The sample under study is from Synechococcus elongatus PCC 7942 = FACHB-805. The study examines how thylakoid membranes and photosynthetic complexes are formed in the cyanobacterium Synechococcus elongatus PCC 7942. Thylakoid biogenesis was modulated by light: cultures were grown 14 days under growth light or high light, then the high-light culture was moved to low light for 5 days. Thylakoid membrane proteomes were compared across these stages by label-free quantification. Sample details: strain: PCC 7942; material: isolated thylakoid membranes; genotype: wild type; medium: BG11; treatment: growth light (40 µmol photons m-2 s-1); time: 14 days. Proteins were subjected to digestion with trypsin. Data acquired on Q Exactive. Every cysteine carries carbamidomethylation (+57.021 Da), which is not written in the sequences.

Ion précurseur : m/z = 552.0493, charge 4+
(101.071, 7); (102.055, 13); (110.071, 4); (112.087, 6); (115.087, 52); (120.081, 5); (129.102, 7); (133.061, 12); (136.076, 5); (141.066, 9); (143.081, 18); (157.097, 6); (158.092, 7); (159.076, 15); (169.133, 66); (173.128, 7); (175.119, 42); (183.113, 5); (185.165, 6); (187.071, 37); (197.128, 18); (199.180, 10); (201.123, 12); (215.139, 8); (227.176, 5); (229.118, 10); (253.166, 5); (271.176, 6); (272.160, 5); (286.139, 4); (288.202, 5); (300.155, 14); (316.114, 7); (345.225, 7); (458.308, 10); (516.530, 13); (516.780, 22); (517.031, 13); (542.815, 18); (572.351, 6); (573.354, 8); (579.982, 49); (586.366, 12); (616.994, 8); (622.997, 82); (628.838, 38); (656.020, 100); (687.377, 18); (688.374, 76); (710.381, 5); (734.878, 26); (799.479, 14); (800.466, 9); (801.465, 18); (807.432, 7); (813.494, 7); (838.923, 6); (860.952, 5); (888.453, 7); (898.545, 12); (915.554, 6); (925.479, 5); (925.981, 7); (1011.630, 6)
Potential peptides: {"AAPVELRPDGDRDQVQAVIR": "99%"}
PTMs: none
Molecular formula: C93H157N31O31
Monoisotopic mass: 2204.1662 Da
Intensity explained: 70%
Ion assignments: 101.071 is imm(Q), 102.055 is imm(E), 112.087 is imm(R-NH3), 115.087 is a2, 143.081 is b2, 158.092 is y1-NH3, 169.133 is internal PV-CO, 175.119 is y1, 197.128 is internal PV, 201.123 is internal VE-CO, 229.118 is internal VE, 271.176 is y2-NH3, 288.202 is y2, 458.308 is y4, 516.530 is y18(4+), 516.780 is y18(4+)+i, 517.031 is y18(4+)+2i, 542.815 is y9(2+), 579.982 is y15(3+), 586.366 is y5, 622.997 is y16(3+), 628.838 is y11(2+), 656.020 is y17(3+), 688.374 is y18(3+), 734.878 is y13(2+), 813.494 is y7, 860.952 is y15-NH3(2+), 925.479 is y16-NH3(2+), 925.981 is y16-NH3(2+)+i